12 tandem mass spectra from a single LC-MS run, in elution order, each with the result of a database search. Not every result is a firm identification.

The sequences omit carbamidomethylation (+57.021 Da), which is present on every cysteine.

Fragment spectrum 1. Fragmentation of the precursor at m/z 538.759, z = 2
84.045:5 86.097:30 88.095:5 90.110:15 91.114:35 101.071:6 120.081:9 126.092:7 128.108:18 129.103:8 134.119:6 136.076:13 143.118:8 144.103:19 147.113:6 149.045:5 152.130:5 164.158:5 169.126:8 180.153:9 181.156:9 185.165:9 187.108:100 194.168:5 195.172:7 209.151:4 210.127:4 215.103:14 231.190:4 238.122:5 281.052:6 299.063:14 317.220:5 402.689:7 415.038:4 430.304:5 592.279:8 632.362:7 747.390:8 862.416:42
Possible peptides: {"DVDDSDLGLK": 0.99}
Matched intensity: 46%
Peak assignments: 147.113 [y1]; 317.220 [y3]; 430.304 [y4]; 632.362 [y6]; 747.390 [y7]; 862.416 [y8]; 215.103 [b2]; 129.103 [y1-18]; 187.108 [a2]; 86.097 [immonium L/I]

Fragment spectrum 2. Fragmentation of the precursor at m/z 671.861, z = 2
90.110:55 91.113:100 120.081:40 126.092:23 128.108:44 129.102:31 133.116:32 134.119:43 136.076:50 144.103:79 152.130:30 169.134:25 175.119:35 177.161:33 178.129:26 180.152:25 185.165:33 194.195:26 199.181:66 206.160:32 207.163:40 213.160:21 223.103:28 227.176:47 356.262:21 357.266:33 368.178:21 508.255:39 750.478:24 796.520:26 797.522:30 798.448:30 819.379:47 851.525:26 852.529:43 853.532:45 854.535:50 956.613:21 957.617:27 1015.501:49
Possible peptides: {"LITPVACDQGLR": 0.90}
Matched intensity: 19%
Peak assignments: 175.119 [y1]; 819.379 [y7]; 1015.501 [y9]; 508.255 [y9^2+]; 227.176 [b2]; 199.181 [a2]

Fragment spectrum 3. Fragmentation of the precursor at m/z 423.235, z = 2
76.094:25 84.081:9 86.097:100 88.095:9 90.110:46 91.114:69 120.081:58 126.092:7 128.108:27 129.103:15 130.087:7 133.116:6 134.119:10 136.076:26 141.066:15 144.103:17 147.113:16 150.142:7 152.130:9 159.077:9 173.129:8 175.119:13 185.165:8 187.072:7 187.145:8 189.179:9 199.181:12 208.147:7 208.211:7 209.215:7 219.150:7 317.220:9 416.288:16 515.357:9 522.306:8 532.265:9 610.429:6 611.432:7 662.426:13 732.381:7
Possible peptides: {"LSINWGR": 0.45}
Peak assignments: 175.119 [y1]; 532.265 [y4]; 732.381 [y6]; 173.129 [a2]; 86.097 [immonium L/I]

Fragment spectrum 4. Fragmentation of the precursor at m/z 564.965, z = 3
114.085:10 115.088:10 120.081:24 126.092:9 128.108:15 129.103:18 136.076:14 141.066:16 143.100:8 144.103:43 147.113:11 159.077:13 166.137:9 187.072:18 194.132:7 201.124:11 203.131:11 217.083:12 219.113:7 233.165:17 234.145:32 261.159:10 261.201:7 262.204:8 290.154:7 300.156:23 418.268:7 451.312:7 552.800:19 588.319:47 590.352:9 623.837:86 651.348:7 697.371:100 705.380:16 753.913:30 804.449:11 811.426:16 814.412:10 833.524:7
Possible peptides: {"ADIFAAGDKVDATAISK": 0.99}
Matched intensity: 71%
Peak assignments: 147.113 [y1]; 234.145 [y2]; 418.268 [y4]; 590.352 [y6]; 705.380 [y7]; 804.449 [y8]; 552.800 [y11^2+]; 588.319 [y12^2+]; 623.837 [y13^2+]; 697.371 [y14^2+]; 753.913 [y15^2+]; 811.426 [y16^2+]; 187.072 [b2]; 300.156 [b3]; 129.103 [y1-18]; 201.124 [y4-17^2+]; 159.077 [a2]; 219.113 [internal-FA]; 233.165 [internal-IF-28]; 261.159 [internal-IF]; 120.081 [immonium F]

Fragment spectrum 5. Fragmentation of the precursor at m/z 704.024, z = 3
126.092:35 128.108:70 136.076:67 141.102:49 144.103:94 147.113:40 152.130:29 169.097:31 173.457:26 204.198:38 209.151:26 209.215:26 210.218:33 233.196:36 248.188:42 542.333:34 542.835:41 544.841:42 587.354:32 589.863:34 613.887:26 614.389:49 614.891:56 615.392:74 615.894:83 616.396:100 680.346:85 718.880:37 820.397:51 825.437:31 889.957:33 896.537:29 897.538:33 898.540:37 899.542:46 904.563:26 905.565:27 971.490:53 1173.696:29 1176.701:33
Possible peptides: {"APYENVIVLGHVQDENGQK": 0.90}
Matched intensity: 24%
Peak assignments: 147.113 [y1]; 718.880 [y13^2+]; 825.437 [y15^2+]; 889.957 [y16^2+]; 971.490 [y17^2+]; 680.346 [y18^3+]; 169.097 [b2]; 141.102 [a2]; 136.076 [immonium Y]

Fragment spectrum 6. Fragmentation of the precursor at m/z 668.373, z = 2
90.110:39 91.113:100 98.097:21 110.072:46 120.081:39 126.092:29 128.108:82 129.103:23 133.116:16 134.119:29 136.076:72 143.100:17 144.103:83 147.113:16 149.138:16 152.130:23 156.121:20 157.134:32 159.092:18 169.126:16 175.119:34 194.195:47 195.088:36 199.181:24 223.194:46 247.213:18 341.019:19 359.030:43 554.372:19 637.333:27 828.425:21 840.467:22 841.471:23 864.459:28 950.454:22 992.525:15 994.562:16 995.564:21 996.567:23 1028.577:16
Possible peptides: {"HGIGIIDIVENR": 0.90}
Matched intensity: 14%
Peak assignments: 175.119 [y1]; 1028.577 [y9]; 195.088 [b2]; 840.467 [y7-18]; 110.072 [immonium H]; 841.471 [y7-18 isotope]

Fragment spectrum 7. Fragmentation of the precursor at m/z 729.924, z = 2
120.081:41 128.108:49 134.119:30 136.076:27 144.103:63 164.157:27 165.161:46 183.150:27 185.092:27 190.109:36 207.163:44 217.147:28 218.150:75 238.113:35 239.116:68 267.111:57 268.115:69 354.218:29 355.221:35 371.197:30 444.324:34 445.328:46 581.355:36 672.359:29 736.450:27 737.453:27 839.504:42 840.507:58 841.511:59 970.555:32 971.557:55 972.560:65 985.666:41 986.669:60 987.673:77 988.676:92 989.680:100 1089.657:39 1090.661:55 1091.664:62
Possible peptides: unknown

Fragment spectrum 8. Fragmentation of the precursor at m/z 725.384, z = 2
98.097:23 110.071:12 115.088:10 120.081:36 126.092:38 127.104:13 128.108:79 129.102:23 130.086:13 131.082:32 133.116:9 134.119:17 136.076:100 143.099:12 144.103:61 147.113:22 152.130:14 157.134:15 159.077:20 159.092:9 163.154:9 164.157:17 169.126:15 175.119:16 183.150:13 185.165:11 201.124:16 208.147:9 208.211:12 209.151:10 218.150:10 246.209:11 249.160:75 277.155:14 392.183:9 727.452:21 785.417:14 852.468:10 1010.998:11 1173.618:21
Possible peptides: {"YIDETTPWILAK": 0.90}
Matched intensity: 38%
Peak assignments: 147.113 [y1]; 218.150 [y2]; 727.452 [y6]; 1173.618 [y10]; 277.155 [b2]; 392.183 [b3]; 129.102 [y1-18]; 130.086 [y1-17]; 201.124 [y2-17]; 249.160 [a2]; 136.076 [immonium Y]; 159.092 [immonium W]

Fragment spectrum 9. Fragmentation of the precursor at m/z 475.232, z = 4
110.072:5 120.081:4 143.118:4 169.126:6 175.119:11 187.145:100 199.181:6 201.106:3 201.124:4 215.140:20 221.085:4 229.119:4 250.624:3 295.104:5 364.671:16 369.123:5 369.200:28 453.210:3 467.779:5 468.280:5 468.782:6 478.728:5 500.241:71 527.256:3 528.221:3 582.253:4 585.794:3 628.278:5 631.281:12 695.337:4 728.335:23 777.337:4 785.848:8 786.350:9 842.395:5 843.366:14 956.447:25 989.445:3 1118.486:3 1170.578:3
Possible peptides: {"TLIDSLHEFNPMMGHR": 0.99}
Matched intensity: 77%
Peak assignments: 175.119 [y1]; 369.200 [y3]; 500.241 [y4]; 250.624 [y4^2+]; 631.281 [y5]; 728.335 [y6]; 364.671 [y6^2+]; 989.445 [y8]; 1118.486 [y9]; 628.278 [y10^2+]; 785.848 [y13^2+]; 842.395 [y14^2+]; 215.140 [b2]; 1170.578 [b10]; 585.794 [b10^2+]; 777.337 [y13-17^2+]; 187.145 [a2]; 201.124 [internal-SL]; 229.119 [internal-ID]; 453.210 [internal-DSLH]; 528.221 [internal-HEFN]; 110.072 [immonium H]; 120.081 [immonium F]; 786.350 [y13^2+ isotope]

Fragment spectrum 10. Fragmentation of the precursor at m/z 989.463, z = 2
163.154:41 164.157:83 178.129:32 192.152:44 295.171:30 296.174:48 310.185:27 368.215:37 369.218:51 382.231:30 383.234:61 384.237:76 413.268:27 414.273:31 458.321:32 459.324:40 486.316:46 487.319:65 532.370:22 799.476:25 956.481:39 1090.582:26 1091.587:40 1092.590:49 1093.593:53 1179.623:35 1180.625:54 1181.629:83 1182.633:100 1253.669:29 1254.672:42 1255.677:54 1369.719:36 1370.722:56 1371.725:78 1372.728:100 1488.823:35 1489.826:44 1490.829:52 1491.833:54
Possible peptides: {"MDYAIDVDVPDENIVNR": 0.60}
Peak assignments: 956.481 [y8]

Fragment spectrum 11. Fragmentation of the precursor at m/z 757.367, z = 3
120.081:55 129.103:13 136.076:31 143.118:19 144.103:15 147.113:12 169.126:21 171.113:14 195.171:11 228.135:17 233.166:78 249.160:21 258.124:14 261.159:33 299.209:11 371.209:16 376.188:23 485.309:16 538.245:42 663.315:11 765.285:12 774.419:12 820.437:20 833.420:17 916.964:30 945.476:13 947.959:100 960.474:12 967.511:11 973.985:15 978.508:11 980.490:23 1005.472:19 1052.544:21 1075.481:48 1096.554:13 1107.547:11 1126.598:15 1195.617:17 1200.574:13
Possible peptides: {"FLDPPLHEFVPTDEEDIEK": 0.90}
Matched intensity: 52%
Peak assignments: 147.113 [y1]; 1075.481 [y9]; 538.245 [y9^2+]; 947.959 [y16^2+]; 1005.472 [y17^2+]; 261.159 [b2]; 376.188 [b3]; 820.437 [b7]; 1096.554 [b9]; 1195.617 [b10]; 129.103 [y1-18]; 233.166 [a2]; 120.081 [immonium F]

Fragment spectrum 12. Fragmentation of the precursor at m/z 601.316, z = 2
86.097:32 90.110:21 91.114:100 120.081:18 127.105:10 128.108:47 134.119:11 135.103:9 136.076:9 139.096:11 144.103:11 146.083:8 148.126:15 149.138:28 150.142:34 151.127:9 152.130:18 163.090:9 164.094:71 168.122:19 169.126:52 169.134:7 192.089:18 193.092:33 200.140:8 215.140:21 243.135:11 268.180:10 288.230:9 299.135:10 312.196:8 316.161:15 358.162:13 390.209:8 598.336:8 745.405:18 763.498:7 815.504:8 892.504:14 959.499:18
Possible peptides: {"LEDVFFYLR": 0.75}
Peak assignments: 598.336 [y4]; 745.405 [y5]; 959.499 [y7]; 243.135 [b2]; 358.162 [b3]; 215.140 [a2]; 86.097 [immonium L/I]; 120.081 [immonium F]; 136.076 [immonium Y]

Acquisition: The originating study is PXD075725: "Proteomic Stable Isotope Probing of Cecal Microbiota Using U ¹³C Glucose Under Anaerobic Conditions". Proteomic stable isotope probing was used to identify active members of mouse cecal microbiota that assimilate carbon from glucose. Cecal microbiota were incubated anaerobically in deoxygenated M9 medium with 100% U-13C glucose, and proteins were analysed by metaproteomics to measure 13C incorporation. Conditions of this sample: organism: mouse cecal microbiota; treatment: 100% U-13C glucose labelling; medium: deoxygenated M9 medium with 0.3 g/L sodium thioglycolate; setting: anaerobic incubation. Proteins were subjected to digestion with trypsin. Fragmentation: HCD; instrument: Orbitrap Fusion Lumos.